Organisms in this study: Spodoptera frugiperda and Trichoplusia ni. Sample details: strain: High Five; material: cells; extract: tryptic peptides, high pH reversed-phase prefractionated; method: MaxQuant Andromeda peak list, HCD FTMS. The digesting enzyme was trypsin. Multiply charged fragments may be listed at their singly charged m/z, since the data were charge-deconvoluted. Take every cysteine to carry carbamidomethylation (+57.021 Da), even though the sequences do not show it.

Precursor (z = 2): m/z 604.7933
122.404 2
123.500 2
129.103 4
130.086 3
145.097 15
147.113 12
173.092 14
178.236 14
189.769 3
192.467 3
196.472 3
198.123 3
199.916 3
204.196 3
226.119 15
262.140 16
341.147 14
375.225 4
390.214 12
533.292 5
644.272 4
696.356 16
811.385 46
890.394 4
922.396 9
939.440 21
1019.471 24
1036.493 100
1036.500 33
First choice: ATPQDYGTIDK
ID confidence: 0.99
Close rivals: none in contention
Formula: C52H81N13O20; Matched intensity: 77%; Bonds covered: 8 of 10; From protein: U5 small nuclear ribonucleoprotein TSSC4 (LOC113501256, A0A7E5WBR2); Protein positions: 30-40; Organism: Trichoplusia ni; Observed mass: 1207.572 Da; Order taken from the database: A1-T2, G7-T8
Fragment annotation:
mz,ion
129.103,y1-H2O
130.086,y1-NH3
145.097,a2
147.113,y1
173.092,b2
198.123,internal PQ-CO
226.119,internal PQ
262.140,y2
341.147,internal PQD
375.225,y3
533.292,y5
696.356,y6
811.385,y7
939.440,y8
1019.471,y9-NH3
1036.493,y9